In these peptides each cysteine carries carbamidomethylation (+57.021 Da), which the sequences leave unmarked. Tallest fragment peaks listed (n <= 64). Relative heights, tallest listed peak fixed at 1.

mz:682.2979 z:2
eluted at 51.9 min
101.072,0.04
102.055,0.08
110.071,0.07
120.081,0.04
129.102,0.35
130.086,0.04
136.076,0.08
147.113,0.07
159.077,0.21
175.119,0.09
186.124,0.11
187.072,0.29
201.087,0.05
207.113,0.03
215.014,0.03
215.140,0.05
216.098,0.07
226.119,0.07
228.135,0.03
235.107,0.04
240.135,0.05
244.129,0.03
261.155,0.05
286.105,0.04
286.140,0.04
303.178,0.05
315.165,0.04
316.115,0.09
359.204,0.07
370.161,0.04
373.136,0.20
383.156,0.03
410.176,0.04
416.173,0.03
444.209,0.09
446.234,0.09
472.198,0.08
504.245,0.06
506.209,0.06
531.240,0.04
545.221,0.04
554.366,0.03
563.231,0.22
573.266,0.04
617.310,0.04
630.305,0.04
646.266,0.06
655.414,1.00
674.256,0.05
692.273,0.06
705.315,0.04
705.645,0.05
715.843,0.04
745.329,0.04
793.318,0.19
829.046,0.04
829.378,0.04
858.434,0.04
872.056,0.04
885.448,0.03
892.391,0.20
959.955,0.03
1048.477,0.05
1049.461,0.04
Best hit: DAEGVVTEGKDDE
Confidence in the match: almost certain, 99%
Modified residues: none; Elemental formula: C54H86N14O27; Explained intensity: 36%; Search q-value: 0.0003; Order not fixed by the main ion series: D1-A2, K10-E13
Labelled peaks: 102.055 immonium E, 159.077 a2+, 187.072 b2+, 286.140 internal EGV, 315.165 internal EGK, 316.115 b3+, 373.136 b4+, 444.209 a5+, 472.198 b5+, 506.209 y4+, 545.221 y5-H2O+, 563.231 y5+, 674.256 y6-H2O+, 692.273 y6+, 793.318 y7+, 892.391 y8+, 1048.477 y10+

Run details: Sample species: Dreissena rostriformis bugensis. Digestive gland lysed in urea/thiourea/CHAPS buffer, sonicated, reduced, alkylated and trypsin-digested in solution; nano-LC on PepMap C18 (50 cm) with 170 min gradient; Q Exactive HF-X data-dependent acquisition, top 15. The sample: material: digestive gland. Protein cleavage by trypsin. The instrument used was Q Exactive HF-X.